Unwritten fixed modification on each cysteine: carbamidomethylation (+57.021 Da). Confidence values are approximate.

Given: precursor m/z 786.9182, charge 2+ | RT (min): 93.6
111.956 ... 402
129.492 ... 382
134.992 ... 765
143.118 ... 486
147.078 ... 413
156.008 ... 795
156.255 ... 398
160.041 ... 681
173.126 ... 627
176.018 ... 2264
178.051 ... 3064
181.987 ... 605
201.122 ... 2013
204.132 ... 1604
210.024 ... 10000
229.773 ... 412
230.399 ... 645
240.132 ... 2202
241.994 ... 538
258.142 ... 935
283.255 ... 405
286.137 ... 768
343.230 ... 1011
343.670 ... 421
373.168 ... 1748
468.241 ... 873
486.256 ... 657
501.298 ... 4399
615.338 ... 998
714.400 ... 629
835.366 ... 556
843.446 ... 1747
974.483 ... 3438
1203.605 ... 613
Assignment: LSGLDIMEVNPSLGK
Probability correct: 99%
Modifications: none | Elemental formula: C68H117N17O23S | Monoisotopic mass: 1571.8229 Da | Matched intensity: 48% | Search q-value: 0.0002 | Protein match: Arginase-1 (ARG1, P05089) | Organism: Homo sapiens | Peptide ends: one end was not made by the enzyme
Fragment ions:
501.298: y5
974.483: y9
240.132: b3-H2O
201.122: b2
373.168: internal SGLD
843.446: y8
204.132: y2
615.338: y6
258.142: b3
468.241: b5-H2O
286.137: internal GLD
486.256: b5
714.400: y7
173.126: a2

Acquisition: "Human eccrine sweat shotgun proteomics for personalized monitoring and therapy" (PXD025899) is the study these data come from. Sample: Homo sapiens. Experimental condition: run type: pooled QC. The proteins underwent trypsin digestion. The peptide ions were fragmented by HCD; the mass spectrometer was Q Exactive Plus.